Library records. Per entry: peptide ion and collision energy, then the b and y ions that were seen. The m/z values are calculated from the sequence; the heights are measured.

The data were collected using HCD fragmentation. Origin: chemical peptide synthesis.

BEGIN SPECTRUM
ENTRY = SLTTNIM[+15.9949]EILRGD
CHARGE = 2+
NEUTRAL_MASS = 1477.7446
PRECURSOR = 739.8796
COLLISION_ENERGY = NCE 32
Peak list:
201.12 , 73 <b(2)>
302.17 , 20 <b(3)>
347.17 , 44 <y(3)>
460.25 , 48 <y(4)>
481.75 , 10 <y(8)++>
573.34 , 30 <y(5)>
702.38 , 27 <y(6)>
849.41 , 100 <y(7)>
962.50 , 40 <y(8)>
1076.54 , 44 <y(9)>
1177.59 , 20 <y(10)>
1278.64 , 31 <y(11)>
END SPECTRUM

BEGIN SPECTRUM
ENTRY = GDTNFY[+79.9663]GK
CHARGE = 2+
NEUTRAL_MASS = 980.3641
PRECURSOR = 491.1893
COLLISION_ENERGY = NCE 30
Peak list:
147.11 , 7 <y(1)>
173.06 , 18 <b(2)>
204.13 , 31 <y(2)>
274.10 , 8 <b(3)>
297.62 , 2 <y(4)++>
354.64 , 2 <y(5)++>
388.15 , 5 <b(4)>
405.17 , 6 <y(6)++>
447.16 , 80 <y(3)>
535.21 , 2 <b(5)>
594.23 , 100 <y(4)>
708.28 , 52 <y(5)>
809.32 , 24 <y(6)>
END SPECTRUM

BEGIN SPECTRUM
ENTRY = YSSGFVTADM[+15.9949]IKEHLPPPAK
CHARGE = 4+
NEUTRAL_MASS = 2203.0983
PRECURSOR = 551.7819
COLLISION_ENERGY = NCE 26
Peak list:
147.11 , 15 <y(1)>
251.10 , 44 <b(2)>
255.16 , 24 <y(5)++>
311.70 , 3 <y(6)++>
315.20 , 3 <y(3)>
412.26 , 14 <y(4)>
488.26 , 3 <y(13)+++>
509.31 , 86 <y(5)>
521.94 , 24 <y(14)+++>
542.22 , 7 <b(5)>
554.97 , 28 <y(15)+++>
603.99 , 16 <y(16)+++>
622.39 , 4 <y(6)>
623.00 , 27 <y(17)+++>
638.86 , 7 <y(11)++>
641.29 , 3 <b(6)>
652.01 , 74 <y(18)+++>
681.02 , 37 <y(19)+++>
696.37 , 22 <y(12)++>
731.89 , 45 <y(13)++>
782.41 , 100 <y(14)++>
791.86 , 13 <b(14)++>
831.95 , 58 <y(15)++>
905.48 , 10 <y(16)++>
933.99 , 17 <y(17)++>
END SPECTRUM

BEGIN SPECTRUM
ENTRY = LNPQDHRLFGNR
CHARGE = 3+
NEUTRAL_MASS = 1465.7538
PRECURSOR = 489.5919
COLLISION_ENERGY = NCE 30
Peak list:
175.12 , 3 <y(1)>
228.13 , 10 <b(2)>
381.72 , 2 <y(6)++>
450.25 , 47 <y(7)++>
493.25 , 1 <y(4)>
507.77 , 7 <y(8)++>
571.79 , 9 <y(9)++>
606.34 , 2 <y(5)>
620.32 , 100 <y(10)++>
677.34 , 10 <y(11)++>
END SPECTRUM

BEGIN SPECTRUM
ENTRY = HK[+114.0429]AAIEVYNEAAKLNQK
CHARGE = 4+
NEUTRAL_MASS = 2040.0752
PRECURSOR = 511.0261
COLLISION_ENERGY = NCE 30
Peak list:
147.11 , 14 <y(1)>
226.12 , 3 <b(3)++>
261.64 , 12 <b(4)++>
275.17 , 5 <y(2)>
318.18 , 9 <b(5)++>
351.22 , 3 <y(6)++>
380.20 , 11 <b(2)>
382.71 , 8 <b(6)++>
386.74 , 8 <y(7)++>
389.21 , 16 <y(3)>
393.54 , 4 <y(10)+++>
426.57 , 1 <y(11)+++>
432.24 , 2 <b(7)++>
451.26 , 13 <y(8)++>
502.30 , 19 <y(4)>
508.28 , 43 <y(9)++>
513.77 , 4 <b(8)++>
522.28 , 47 <b(4)>
589.81 , 100 <y(10)++>
630.39 , 16 <y(5)>
635.36 , 25 <b(5)>
639.35 , 47 <y(11)++>
701.43 , 22 <y(6)>
703.87 , 32 <y(12)++>
760.41 , 3 <y(13)++>
764.40 , 26 <b(6)>
772.47 , 26 <y(7)>
831.45 , 1 <y(15)++>
863.47 , 5 <b(7)>
901.51 , 15 <y(8)>
1015.55 , 16 <y(9)>
1026.54 , 3 <b(8)>
1178.62 , 6 <y(10)>
END SPECTRUM

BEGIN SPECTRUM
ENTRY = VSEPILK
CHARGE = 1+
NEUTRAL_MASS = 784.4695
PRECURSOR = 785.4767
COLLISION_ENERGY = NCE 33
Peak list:
147.11 , 8 <y(1)>
187.11 , 5 <b(2)>
260.20 , 37 <y(2)>
316.15 , 7 <b(3)>
373.28 , 5 <y(3)>
413.20 , 21 <b(4)>
470.33 , 100 <y(4)>
526.29 , 19 <b(5)>
599.38 , 5 <y(5)>
639.37 , 6 <b(6)>
686.41 , 8 <y(6)>
END SPECTRUM

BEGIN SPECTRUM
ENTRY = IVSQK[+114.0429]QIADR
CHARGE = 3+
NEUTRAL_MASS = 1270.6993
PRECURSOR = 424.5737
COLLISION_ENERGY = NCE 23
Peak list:
175.12 , 5 <y(1)>
213.16 , 26 <b(2)>
237.64 , 1 <y(4)++>
290.15 , 5 <y(2)>
300.19 , 1 <b(3)>
335.70 , 2 <b(5)++>
361.18 , 33 <y(3)>
399.73 , 4 <b(6)++>
422.74 , 10 <y(6)++>
428.25 , 1 <b(4)>
456.27 , 1 <b(7)++>
474.27 , 23 <y(4)>
486.76 , 4 <y(7)++>
530.28 , 100 <y(8)++>
579.81 , 29 <y(9)++>
602.33 , 10 <y(5)>
798.45 , 3 <b(6)>
844.46 , 6 <y(6)>
END SPECTRUM

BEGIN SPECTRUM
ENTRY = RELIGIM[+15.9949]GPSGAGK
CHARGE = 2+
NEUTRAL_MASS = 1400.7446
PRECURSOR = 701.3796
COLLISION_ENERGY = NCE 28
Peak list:
147.11 , 50 <y(1)>
204.13 , 100 <y(2)>
275.17 , 36 <y(3)>
286.15 , 12 <b(2)>
332.19 , 57 <y(4)>
399.24 , 21 <b(3)>
443.74 , 8 <b(8)++>
512.32 , 63 <b(4)>
516.28 , 30 <y(6)>
535.79 , 6 <b(10)++>
564.30 , 10 <b(11)++>
569.34 , 17 <b(5)>
573.30 , 66 <y(7)>
599.82 , 11 <b(12)++>
628.33 , 10 <b(13)++>
682.42 , 84 <b(6)>
720.33 , 40 <y(8)>
829.46 , 62 <b(7)>
886.48 , 32 <b(8)>
890.44 , 36 <y(10)>
983.53 , 5 <b(9)>
1003.52 , 13 <y(11)>
1070.57 , 22 <b(10)>
1127.59 , 26 <b(11)>
1198.62 , 53 <b(12)>
1245.65 , 8 <y(13)>
1255.65 , 35 <b(13)>
END SPECTRUM

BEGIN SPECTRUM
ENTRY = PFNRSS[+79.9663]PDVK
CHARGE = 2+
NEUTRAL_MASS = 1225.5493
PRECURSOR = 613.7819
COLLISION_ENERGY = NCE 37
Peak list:
147.11 , 78 <y(1)>
245.13 , 8 <b(2)>
246.18 , 100 <y(2)>
359.17 , 3 <b(3)>
458.26 , 27 <y(4)>
491.19 , 21 <b(8)++>
515.27 , 21 <b(4)>
602.30 , 7 <b(5)>
712.29 , 5 <y(6)>
981.38 , 30 <b(8)>
1080.45 , 4 <b(9)>
END SPECTRUM

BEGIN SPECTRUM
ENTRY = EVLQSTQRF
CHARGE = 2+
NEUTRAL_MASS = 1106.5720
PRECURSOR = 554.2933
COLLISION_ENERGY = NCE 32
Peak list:
166.09 , 20 <y(1)>
229.12 , 30 <b(2)>
322.19 , 6 <y(2)>
342.20 , 3 <b(3)>
440.24 , 3 <y(7)++>
450.25 , 8 <y(3)>
551.29 , 20 <y(4)>
638.33 , 100 <y(5)>
766.38 , 60 <y(6)>
879.47 , 59 <y(7)>
942.50 , 4 <b(8)>
END SPECTRUM